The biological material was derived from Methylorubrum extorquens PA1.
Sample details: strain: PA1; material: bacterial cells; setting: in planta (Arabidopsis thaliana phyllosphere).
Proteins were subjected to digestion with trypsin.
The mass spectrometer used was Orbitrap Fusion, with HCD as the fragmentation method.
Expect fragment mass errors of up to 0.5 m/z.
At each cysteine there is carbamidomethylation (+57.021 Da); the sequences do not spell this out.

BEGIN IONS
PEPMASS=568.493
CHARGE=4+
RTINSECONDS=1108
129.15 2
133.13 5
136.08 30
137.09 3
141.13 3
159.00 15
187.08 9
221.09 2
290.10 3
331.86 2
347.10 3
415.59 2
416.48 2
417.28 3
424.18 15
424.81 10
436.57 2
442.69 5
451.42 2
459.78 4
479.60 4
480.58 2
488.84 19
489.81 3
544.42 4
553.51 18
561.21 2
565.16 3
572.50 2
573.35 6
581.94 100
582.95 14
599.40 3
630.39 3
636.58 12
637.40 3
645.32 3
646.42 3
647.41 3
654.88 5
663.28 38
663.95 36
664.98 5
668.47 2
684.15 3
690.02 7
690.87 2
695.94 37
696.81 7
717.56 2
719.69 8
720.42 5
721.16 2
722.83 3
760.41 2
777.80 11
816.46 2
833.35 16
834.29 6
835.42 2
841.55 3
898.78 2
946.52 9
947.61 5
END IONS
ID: DACENKDIYGEEGQGNCRR
Estimated probability: 0.99
Modified residues: only the fixed ones
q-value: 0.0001
Organism: Methylorubrum extorquens
Order not shown by the fragments: D1-A2, E4-N5, G13-R19
Fragment ions: Imm-Y at 136.08; a2 at 159.00; b2 at 187.08; b3 at 347.10; y7^2 at 424.18; y8^2 at 488.84; y9^2 at 553.51; y10^2 at 581.94; y16-18^3 at 636.58; y5-17 at 645.32; y11^2 at 663.28; y17^3 at 695.94; y13^2 at 777.80; b7 at 833.35; b7 M+1 at 834.29; y14^2 at 841.55; b8 at 946.52; b8 M+1 at 947.61